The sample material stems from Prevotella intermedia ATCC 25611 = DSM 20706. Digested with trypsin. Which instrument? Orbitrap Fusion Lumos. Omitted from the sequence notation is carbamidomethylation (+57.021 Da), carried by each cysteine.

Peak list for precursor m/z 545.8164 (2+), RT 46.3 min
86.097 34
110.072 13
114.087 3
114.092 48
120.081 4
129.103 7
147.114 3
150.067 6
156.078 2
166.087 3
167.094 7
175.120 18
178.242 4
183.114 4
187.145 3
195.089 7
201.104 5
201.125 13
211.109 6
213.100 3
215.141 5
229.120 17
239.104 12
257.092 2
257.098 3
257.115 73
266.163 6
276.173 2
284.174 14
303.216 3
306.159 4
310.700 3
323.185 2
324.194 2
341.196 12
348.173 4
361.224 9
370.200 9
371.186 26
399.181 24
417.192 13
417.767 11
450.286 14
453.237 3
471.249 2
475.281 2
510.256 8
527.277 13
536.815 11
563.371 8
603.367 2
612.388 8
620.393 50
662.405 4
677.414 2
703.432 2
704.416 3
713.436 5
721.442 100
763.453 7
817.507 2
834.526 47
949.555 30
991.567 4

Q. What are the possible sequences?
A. [Acetyl]-VDITGIFKR (confidence 0.85)

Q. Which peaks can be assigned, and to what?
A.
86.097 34 imm(L/I)
110.072 13 none
114.087 3 none
114.092 48 a1
120.081 4 imm(F)
129.103 7 none
147.114 3 none
150.067 6 none
156.078 2 none
166.087 3 none
167.094 7 none
175.120 18 y1
178.242 4 none
183.114 4 none
187.145 3 internal IT-CO
195.089 7 none
201.104 5 none
201.125 13 none
211.109 6 none
213.100 3 none
215.141 5 internal IT
229.120 17 a2
239.104 12 b2-H2O
257.092 2 none
257.098 3 none
257.115 73 b2
266.163 6 none
276.173 2 internal FK
284.174 14 none
303.216 3 y2
306.159 4 none
310.700 3 y5²⁺
323.185 2 none
324.194 2 none
341.196 12 none
348.173 4 none
361.224 9 y6²⁺
370.200 9 b3
371.186 26 none
399.181 24 none
417.192 13 none
417.767 11 y7²⁺
450.286 14 y3
453.237 3 b4-H2O
471.249 2 b4
475.281 2 y8²⁺
510.256 8 b5-H2O
527.277 13 none
536.815 11 p-H2O²⁺
563.371 8 y4
603.367 2 y5-NH3
612.388 8 none
620.393 50 y5
662.405 4 none
677.414 2 none
703.432 2 y6-H2O
704.416 3 y6-NH3
713.436 5 none
721.442 100 y6
763.453 7 none
817.507 2 y7-NH3
834.526 47 y7
949.555 30 y8
991.567 4 none